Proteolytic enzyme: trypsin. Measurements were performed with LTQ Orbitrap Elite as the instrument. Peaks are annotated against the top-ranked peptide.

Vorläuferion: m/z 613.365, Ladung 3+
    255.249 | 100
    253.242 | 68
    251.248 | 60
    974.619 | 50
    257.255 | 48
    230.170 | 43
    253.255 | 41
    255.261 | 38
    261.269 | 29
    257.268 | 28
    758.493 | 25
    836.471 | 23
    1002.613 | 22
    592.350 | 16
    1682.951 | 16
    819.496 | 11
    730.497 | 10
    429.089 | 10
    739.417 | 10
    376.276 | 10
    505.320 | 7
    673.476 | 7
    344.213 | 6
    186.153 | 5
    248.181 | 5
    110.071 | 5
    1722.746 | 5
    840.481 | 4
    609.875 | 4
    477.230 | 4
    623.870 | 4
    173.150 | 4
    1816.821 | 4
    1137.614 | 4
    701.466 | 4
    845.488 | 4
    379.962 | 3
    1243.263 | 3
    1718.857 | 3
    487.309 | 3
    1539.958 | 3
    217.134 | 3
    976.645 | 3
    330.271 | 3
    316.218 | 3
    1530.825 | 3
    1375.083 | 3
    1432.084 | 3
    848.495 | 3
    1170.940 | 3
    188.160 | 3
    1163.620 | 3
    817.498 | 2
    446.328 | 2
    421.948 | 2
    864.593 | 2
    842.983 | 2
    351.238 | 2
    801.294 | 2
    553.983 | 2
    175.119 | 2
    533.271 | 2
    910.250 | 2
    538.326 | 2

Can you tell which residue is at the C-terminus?
It is lysine (K).

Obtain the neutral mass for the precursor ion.
1837.073 Da, found by subtracting 1.00728 from the m/z and multiplying the difference by 3.

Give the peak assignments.
376.276	y(1) +K[+229.1629]
505.320	y(2) +E
592.350	y(3) +S
739.417	y(4) +F
836.471	y(5) +P
1137.614	y(8) +GPF
344.213	b(1) +[+229.1629]-N
701.466	b(2) +K[+229.1629]
351.238	b(2)^2
758.493	b(3) +G
1002.613	b(5) +PF
623.870	b(7)^2 +PF
487.309	y(2)-H2O
316.218	a(1)
673.476	a(2)
730.497	a(3)
974.619	a(5)
230.170	cleaved tag

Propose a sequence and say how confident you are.
[+229.1629]-NK[+229.1629]GPFPFSEK[+229.1629] (confidence 99%)

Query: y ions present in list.
y1, y2, y3, y4, y5 and y8.

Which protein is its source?
Clathrin interactor 1a (A0A3Q2CV49), residues 193 to 202.